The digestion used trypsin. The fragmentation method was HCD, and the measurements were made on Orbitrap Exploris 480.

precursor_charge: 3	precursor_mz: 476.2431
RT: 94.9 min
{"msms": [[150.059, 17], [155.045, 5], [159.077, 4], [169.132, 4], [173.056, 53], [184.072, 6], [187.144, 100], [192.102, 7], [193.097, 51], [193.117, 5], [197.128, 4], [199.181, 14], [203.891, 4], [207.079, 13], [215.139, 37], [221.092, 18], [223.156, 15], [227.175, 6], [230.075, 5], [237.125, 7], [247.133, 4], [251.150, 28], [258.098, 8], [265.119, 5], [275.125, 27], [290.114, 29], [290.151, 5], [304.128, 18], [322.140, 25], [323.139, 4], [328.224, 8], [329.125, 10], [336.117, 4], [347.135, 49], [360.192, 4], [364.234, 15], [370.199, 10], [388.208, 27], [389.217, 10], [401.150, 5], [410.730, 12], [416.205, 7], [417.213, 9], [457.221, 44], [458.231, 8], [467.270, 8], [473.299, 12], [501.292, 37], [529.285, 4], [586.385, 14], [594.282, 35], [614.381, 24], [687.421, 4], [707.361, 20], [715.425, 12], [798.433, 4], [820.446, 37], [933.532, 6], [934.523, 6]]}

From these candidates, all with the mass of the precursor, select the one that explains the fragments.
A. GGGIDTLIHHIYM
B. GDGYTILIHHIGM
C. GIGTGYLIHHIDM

Selected: B, GDGYTILIHHIGM.

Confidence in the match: confident
Annotated peaks:
173.06,b2
457.22,y4
820.45,y7
501.29,int. LIHH
594.28,y5
388.21,int. IHH
322.14,int. GYT
707.36,y6
304.13,int. GYT-H2O
150.06,y1
364.23,int. LIH
207.08,y2
410.73,y7++
328.22,int. TIL
467.27,y8++
933.53,y8
230.08,b3
155.05,b2-H2O
336.12,int. DGY